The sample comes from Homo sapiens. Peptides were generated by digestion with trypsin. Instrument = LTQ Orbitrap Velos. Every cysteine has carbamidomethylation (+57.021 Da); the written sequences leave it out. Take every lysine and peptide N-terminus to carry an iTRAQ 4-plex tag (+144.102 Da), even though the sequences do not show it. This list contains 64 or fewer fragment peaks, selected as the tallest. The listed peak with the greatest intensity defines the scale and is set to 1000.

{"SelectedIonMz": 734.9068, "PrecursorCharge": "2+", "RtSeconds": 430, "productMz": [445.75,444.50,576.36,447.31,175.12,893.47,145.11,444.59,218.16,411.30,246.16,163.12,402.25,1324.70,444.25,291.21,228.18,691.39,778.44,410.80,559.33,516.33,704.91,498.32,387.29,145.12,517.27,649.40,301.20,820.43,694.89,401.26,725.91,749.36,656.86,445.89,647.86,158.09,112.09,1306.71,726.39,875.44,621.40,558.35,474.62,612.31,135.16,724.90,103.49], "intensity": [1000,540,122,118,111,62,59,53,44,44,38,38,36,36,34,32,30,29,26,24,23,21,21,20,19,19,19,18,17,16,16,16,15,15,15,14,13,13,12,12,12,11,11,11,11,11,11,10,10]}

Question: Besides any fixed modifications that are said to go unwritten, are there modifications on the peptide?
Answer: Negative.

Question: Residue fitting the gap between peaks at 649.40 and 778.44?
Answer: The interval measures 129.04 and matches glutamate (E), residue mass 129.04.

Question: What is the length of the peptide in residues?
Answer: Peptide length = 8 residues.

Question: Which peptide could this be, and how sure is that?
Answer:
1. TMKEDEKR	high, 99%

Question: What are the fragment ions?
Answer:
576.36: y3
447.31: y2
175.12: y1
893.47: b5
145.11: whole tag
218.16: a1
246.16: b1
691.39: y4
778.44: b4
559.33: y3-NH3
517.27: internal KED
649.40: b3
820.43: y5
725.91: parent-H2O^2+
647.86: b7^2+
158.09: y1-NH3
112.09: immonium R-NH3
726.39: parent-NH3^2+
875.44: b5-H2O
621.40: a3
558.35: y3-H2O

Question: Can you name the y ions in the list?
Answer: y1, y2, y3, y4 and y5.

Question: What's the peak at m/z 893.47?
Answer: m/z: 893.47 | Ion: b5 | Description: the first 5 residues (TMKED), charge 1+

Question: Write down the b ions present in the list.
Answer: b1, b3, b4, b5 and b7.